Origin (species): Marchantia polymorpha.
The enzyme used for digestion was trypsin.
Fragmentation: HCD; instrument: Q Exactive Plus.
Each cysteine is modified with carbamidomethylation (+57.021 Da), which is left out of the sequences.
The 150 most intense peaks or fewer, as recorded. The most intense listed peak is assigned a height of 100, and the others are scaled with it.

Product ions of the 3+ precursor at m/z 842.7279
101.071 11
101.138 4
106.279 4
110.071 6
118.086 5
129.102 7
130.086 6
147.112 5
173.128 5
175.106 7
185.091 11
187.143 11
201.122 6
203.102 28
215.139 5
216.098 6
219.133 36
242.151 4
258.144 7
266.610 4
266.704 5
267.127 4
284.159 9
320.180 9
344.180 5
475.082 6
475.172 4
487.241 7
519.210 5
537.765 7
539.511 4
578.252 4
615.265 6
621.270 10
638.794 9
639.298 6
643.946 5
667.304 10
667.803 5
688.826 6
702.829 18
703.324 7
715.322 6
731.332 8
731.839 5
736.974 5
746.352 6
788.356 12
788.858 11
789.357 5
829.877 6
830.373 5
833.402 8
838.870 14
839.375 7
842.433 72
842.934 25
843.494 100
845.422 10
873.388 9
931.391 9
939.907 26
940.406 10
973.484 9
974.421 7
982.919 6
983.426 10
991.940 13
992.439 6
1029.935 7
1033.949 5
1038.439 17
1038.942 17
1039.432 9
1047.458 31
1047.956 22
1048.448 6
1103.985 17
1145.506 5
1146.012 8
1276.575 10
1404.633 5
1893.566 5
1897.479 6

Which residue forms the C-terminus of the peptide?
Valine, symbol V.

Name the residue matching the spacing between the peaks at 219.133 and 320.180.
The gap is 101.047, which matches threonine (T), residue mass 101.048.

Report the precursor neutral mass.
2525.162 Da, calculated as (m/z − 1.00728) × 3.

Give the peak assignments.
  101.071 imm Q
  110.071 imm H
  118.086 y1
  175.106 internal-TT-CO
  185.091 internal-TT-H2O
  187.143 a2
  201.122 y2-H2O
  203.102 internal-TT
  215.139 b2
  216.098 internal-NT
  219.133 y2
  320.180 y3
  487.241 b8^2
  537.765 b9^2
  638.794 b11^2
  639.298 b11^2 M+1
  667.304 b12^2
  667.803 b12^2 M+1
  702.829 b13^2
  703.324 b13^2 M+1
  731.332 b14^2
  731.839 b14^2 M+1
  746.352 b6
  788.356 b15^2
  788.858 b15^2 M+1
  789.357 b15^2 M+2
  829.877 b16-H2O^2
  830.373 b16-H2O^2 M+1
  833.402 y8-NH3
  838.870 b16^2
  839.375 b16^2 M+1
  845.422 b7
  873.388 b17-H2O^2
  931.391 b18-NH3^2
  939.907 b18^2
  940.406 b18^2 M+1
  973.484 b8
  974.421 b19-H2O^2
  983.426 b19^2
  1038.439 b20-H2O^2
  1038.942 b20-H2O^2 M+1
  1047.458 b20^2
  1047.956 b20^2 M+1
  1103.985 b21^2
  1145.506 b22-H2O^2
  1146.012 b22-H2O^2 M+1
  1276.575 b11
  1404.633 b13

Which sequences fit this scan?
TIQHEHVQTSDGAGNTSDSQITTV
Confidence in the match: 0.99
Could also be: none in contention